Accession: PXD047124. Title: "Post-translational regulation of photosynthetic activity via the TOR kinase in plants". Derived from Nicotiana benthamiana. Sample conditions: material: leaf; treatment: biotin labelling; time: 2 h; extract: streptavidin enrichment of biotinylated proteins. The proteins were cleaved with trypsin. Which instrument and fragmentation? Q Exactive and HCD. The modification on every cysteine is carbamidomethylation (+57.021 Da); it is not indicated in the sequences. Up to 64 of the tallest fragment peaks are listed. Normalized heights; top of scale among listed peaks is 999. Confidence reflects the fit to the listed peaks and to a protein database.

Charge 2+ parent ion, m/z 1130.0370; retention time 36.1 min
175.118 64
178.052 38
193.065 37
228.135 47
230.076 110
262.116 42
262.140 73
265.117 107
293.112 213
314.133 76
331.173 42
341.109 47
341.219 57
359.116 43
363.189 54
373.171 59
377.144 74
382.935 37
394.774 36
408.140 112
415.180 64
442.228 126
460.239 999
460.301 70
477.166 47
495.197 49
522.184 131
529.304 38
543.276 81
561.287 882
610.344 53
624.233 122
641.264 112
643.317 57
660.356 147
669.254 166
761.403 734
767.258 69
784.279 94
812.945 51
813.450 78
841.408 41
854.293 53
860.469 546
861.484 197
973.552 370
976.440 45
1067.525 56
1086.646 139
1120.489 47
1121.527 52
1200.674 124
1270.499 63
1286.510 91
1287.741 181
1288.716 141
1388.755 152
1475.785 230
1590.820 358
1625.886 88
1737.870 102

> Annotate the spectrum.
| m/z | ion |
|---|---|
| 228.135 | internal NL |
| 230.076 | internal DN |
| 262.116 | internal NF |
| 262.140 | y2 |
| 265.117 | a2 |
| 293.112 | b2 |
| 314.133 | internal PTD |
| 341.109 | internal EDN-H2O |
| 341.219 | internal NLI |
| 359.116 | internal EDN |
| 363.189 | y3 |
| 377.144 | internal DNF |
| 408.140 | b3 |
| 415.180 | internal TPTD |
| 442.228 | y4-H2O |
| 460.239 | y4 |
| 522.184 | b4 |
| 543.276 | y5-H2O |
| 561.287 | y5 |
| 643.317 | y6-NH3 |
| 660.356 | y6 |
| 669.254 | b5 |
| 761.403 | y7 |
| 767.258 | b6-NH3 |
| 784.279 | b6 |
| 854.293 | b7-NH3 |
| 860.469 | y8 |
| 973.552 | y9 |
| 1086.646 | y10 |
| 1121.527 | prec-NH3++ |
| 1200.674 | y11 |
| 1286.510 | b11 |
| 1388.755 | y13 |
| 1475.785 | y14 |
| 1590.820 | y15 |
| 1737.870 | y16 |

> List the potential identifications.
- YEDNFDSTSNLIVTVTPTDK	firm

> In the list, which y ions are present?
y2, y3, y4, y5, y6, y7, y8, y9, y10, y11, y13, y14, y15 and y16.

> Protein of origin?
Oxygen-evolving enhancer protein 2-1, chloroplastic (PSBP1, Q7DM39, Nicotiana tabacum), residues 131 to 150; the same sequence is also encoded elsewhere (other genes: 7).

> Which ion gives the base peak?
What appears at m/z 460.239 is y4, namely the last 4 residues (PTDK), charge 1+.

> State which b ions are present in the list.
b2, b3, b4, b5, b6 and b11.